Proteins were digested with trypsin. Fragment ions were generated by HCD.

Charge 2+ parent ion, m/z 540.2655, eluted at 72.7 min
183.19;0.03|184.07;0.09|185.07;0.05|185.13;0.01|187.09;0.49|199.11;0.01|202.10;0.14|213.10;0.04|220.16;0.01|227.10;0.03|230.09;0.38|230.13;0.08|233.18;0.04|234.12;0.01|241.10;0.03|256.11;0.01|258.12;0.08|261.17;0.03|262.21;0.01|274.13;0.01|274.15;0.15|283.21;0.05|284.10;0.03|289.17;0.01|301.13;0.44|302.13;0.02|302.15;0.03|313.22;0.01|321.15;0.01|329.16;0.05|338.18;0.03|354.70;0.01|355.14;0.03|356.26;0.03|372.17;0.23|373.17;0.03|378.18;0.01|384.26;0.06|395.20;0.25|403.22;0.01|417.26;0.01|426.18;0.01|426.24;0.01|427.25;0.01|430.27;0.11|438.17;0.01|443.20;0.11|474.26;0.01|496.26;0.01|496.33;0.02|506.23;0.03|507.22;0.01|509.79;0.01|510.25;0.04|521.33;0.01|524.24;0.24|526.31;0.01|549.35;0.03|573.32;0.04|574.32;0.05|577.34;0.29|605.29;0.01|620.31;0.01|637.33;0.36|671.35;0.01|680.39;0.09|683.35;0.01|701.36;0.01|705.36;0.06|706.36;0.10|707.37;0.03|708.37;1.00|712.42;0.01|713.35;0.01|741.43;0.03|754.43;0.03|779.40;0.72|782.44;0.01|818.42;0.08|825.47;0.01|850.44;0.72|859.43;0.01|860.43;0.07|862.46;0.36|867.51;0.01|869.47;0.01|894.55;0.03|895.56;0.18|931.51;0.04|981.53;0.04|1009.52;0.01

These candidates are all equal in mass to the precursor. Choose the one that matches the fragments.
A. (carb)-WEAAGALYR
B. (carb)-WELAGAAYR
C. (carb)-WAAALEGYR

Pick C, (carb)-WAAALEGYR. Matched fragment ions of the b and y series: 3 for A, 3 for B and 10 for C.

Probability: 99%
Peak identities:
y2	338.18
y3	395.20
y4	524.24
y5	637.33
y7	779.40
y8	850.44
b1	230.09
b2	301.13
b3	372.17
b4	443.20
y2-NH3	321.15
y3-NH3	378.18
y4-H2O	506.23
y4-NH3	507.22
y5-NH3	620.31
a1	202.10
int. AL	185.13